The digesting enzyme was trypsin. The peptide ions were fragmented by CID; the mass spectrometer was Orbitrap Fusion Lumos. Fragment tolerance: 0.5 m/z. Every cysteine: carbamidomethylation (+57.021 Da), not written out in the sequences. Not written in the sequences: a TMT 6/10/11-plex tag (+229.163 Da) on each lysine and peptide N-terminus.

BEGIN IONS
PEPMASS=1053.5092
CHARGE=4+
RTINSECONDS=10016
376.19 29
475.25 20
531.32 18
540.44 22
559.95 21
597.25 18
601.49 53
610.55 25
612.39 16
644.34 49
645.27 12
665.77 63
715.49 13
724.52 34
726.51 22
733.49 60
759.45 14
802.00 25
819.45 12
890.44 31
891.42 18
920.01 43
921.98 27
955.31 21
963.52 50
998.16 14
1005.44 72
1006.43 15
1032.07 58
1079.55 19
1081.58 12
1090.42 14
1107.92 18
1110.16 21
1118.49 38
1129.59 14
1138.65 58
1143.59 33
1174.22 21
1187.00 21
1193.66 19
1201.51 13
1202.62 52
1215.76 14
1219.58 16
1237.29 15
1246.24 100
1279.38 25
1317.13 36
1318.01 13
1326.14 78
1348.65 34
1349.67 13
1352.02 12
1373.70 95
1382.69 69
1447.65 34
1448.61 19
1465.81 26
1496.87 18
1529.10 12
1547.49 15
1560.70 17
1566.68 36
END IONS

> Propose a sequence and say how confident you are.
ETAIMDDLTEVLCSGAGGVHSGGSGDGAGSGGPGAQNHVK
Match probability: 0.99

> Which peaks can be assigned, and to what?
- y1, 376.19
- y2, 475.25
- b3, 531.32
- y8^2+, 540.44
- b8^2+ or y9-H2O^2+, 559.95
- y3, 612.39
- b4, 644.34
- b4 iso1, 645.27
- b11^2+, 724.52
- y4, 726.51
- y14^2+, 733.49
- y24^3+, 759.45
- y16^2+, 819.45
- b6, 890.44
- b6 iso1, 891.42
- y19^2+, 920.01
- y20^2+, 963.52
- y31^3+, 998.16
- b7, 1005.44
- b7 iso1, 1006.43
- y21^2+, 1032.07
- y8, 1079.55
- y22^2+, 1081.58
- y34^3+, 1107.92
- y23^2+, 1110.16
- b8, 1118.49
- y24-H2O^2+, 1129.59
- y24^2+, 1138.65
- b20^2+, 1143.59
- y25^2+, 1174.22
- b21^2+, 1187.00
- y10, 1193.66
- b9-H2O, 1201.51
- y26^2+, 1202.62
- b22^2+, 1215.76
- b9, 1219.58
- y27-H2O^2+, 1237.29
- y27^2+, 1246.24
- y28^2+, 1326.14
- b10, 1348.65
- b10 iso1, 1349.67
- b26^2+, 1373.70
- y29^2+, 1382.69
- b11, 1447.65
- b11 iso1, 1448.61
- y14, 1465.81
- y31^2+, 1496.87
- y32^2+, 1547.49
- b12, 1560.70
- b32^2+, 1566.68

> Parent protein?
MOB kinase activator 2 (MOB2, Q70IA6), residues 196 to 235.

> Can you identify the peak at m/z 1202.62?
mz=1202.62; ion=y26^2+; description=the last 26 residues (GAGGVHSGGSGDGAGSGGPGAQNHVK), charge 2+

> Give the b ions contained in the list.
b3, b4, b6, b7, b8, b9, b10, b11, b12, b20, b21, b22, b26 and b32.

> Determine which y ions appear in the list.
y1, y2, y3, y4, y8, y10, y14, y16, y19, y20, y21, y22, y23, y24, y25, y26, y27, y28, y29, y31, y32 and y34.